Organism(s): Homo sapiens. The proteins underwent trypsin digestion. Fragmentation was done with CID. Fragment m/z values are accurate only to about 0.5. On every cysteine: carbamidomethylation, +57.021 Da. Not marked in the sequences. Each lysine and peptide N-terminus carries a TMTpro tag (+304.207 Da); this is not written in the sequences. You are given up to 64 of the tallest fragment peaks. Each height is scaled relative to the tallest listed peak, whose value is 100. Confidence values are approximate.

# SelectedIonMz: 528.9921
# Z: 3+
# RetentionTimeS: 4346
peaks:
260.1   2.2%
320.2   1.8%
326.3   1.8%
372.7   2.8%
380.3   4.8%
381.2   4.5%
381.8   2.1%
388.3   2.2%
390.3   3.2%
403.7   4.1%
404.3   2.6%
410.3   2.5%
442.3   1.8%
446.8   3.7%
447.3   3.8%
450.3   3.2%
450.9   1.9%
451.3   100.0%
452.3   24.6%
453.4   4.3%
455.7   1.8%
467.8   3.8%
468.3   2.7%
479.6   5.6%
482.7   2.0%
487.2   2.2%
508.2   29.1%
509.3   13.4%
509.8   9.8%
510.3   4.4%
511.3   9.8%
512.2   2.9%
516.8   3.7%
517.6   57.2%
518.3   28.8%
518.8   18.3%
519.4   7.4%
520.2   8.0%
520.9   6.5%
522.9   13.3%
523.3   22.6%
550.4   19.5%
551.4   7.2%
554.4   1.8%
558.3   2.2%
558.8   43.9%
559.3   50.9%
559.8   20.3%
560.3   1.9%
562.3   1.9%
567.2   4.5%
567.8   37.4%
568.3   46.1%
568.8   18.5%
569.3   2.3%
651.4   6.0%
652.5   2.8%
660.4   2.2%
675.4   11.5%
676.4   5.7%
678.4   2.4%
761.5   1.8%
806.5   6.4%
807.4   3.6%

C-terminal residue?
That is lysine (K).

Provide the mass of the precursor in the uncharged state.
Neutral mass = 3 × (m/z − 1.00728) = 1583.954 Da.

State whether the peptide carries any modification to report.
No modification to report.

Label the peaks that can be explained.
451.3: y1 +K, 550.4: y2 +V, 651.4: y3 +T, 390.3: y4²⁺ +Q, 562.3: b3 +SLG, 675.4: b4 +I, 806.5: b5 +M, 403.7: b5²⁺, 467.8: b6²⁺ +Q, 518.3: b7²⁺ +T, 568.3: b8²⁺ +V, 558.8: b8-H2O²⁺, 509.8: b7-H2O²⁺ or b7-NH3²⁺, 523.3: precursor-H2O³⁺, 452.3: y1 13C, 551.4: y2 13C, 652.5: y3 13C, 676.4: b4 13C, 807.4: b5 13C

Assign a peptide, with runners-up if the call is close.
SLGIMQTVK
Confidence: 99%

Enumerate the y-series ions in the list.
y1, y2, y3 and y4.

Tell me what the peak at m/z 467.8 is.
The identity of the m/z 467.8 peak is b6²⁺: the first 6 residues (SLGIMQ), charge 2+.

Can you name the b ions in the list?
b3, b4, b5, b6, b7 and b8.